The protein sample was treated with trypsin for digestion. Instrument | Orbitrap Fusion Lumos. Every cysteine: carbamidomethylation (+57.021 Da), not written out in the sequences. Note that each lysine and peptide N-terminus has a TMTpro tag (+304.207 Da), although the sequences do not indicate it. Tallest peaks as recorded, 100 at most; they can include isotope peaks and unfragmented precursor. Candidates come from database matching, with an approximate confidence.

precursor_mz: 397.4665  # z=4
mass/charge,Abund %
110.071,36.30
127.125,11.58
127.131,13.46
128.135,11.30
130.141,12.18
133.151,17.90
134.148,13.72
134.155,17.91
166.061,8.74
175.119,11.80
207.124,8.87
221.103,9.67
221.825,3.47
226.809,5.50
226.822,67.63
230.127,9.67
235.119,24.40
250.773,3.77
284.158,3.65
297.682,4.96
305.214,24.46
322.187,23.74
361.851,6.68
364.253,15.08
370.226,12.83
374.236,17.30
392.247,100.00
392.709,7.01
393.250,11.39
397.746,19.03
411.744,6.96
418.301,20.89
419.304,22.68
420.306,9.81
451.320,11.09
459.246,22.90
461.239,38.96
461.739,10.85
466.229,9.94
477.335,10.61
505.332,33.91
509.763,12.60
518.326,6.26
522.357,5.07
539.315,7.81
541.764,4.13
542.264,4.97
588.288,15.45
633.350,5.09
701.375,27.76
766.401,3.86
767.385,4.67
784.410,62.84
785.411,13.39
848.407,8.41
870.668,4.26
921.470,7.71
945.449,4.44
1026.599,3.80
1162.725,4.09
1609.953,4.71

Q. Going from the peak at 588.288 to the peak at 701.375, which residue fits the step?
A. It works out to 113.087, which fits leucine or isoleucine (L/I) (residue mass 113.084).

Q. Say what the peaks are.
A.
- 110.071: imm(H)
- 127.125: reporter
- 127.131: reporter
- 128.135: reporter
- 130.141: reporter
- 133.151: reporter
- 134.148: reporter
- 134.155: reporter
- 175.119: y1
- 207.124: PH-CO internal
- 230.127: y3(2+)
- 235.119: PH internal
- 305.214: tag ion
- 322.187: y2
- 364.253: a1
- 370.226: b4(2+)
- 392.247: b1
- 393.250: b1 isotope
- 459.246: y3
- 477.335: a2
- 505.332: b2
- 509.763: y8-CH4SO(2+)
- 541.764: y8(2+)
- 542.264: y8(2+) isotope
- 588.288: y4
- 701.375: y5
- 784.410: y6-CH4SO
- 785.411: y6-CH4SO isotope
- 848.407: y6
- 921.470: y7-CH4SO

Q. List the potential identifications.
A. SIPHM[+15.9949]LEHFR
Confidence in the match: 99%
Not ruled out: none

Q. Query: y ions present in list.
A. y1, y2, y3, y4, y5, y6 and y8.

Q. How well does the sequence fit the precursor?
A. Compared with the calculated m/z (397.4663), the error amounts to +0.6 ppm.

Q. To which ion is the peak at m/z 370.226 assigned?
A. The ion at m/z 370.226 is b4(2+), corresponding to the first 4 residues (SIPH), charge 2+.

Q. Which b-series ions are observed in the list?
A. b1, b2 and b4.